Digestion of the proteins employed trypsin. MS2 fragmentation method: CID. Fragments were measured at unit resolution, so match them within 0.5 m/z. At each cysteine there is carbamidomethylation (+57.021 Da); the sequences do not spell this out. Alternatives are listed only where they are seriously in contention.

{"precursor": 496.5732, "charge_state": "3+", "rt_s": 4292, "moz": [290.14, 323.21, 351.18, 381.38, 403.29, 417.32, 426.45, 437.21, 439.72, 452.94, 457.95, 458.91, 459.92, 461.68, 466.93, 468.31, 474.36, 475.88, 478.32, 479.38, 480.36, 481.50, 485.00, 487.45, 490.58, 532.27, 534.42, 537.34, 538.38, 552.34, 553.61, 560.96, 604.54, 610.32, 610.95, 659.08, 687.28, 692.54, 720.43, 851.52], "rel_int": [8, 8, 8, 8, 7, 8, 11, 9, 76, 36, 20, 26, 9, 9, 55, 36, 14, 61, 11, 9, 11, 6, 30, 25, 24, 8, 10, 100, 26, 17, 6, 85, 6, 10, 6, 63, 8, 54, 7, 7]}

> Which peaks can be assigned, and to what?
290.14 (y2 +DR); 437.21 (y3 +F); 475.88 (y7^2); 532.27 (y8^2 +I); 560.96 (y9^2 +G); 610.32 (y10^2 +V); 659.08 (y11^2 +P); 439.72 (y11^3); 687.28 (y12^2 +G); 458.91 (y12^3); 452.94 (b9^2); 351.18 (b4-NH3); 490.58 (precursor-H2O^3)

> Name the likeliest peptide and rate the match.
NGPVGIHDNFFDR, 0.99

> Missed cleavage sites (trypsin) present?
Missed sites: 0.

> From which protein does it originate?
Plipastatin synthase subunit A (ppsA, P39845), residues 980 to 992; it is shared, with other genes numbering 2.

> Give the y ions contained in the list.
y2, y3, y7, y8, y9, y10, y11 and y12.